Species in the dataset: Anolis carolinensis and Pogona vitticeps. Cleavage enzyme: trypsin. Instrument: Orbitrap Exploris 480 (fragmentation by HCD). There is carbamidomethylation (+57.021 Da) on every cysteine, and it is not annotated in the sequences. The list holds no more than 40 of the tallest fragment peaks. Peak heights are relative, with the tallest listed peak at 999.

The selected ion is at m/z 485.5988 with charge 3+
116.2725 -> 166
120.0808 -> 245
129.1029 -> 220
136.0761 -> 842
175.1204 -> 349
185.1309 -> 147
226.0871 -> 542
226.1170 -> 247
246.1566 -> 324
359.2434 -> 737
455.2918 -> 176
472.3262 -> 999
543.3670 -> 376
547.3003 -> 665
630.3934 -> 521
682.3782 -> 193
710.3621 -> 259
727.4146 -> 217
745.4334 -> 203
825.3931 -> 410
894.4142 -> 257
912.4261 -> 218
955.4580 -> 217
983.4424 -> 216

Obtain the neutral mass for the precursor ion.
1453.775 Da, obtained as 3 × (m/z − 1.00728).

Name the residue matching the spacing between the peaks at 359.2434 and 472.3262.
The distance between the peaks is 113.0828, which fits the residue mass of leucine or isoleucine (L/I), 113.0841.

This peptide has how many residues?
Its length is 12 residues.

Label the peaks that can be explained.
175.1204	y1
246.1566	y2
359.2434	y3
472.3262	y4
543.3670	y5
630.3934	y6
745.4334	y7
547.3003	b4
710.3621	b5
825.3931	b6
912.4261	b7
983.4424	b8
455.2918	y4-NH3
727.4146	y7-H2O
894.4142	b7-H2O
185.1309	int(AL)
136.0761	Y immonium

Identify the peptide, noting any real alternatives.
YRINYDSALLAR
Conf.: confident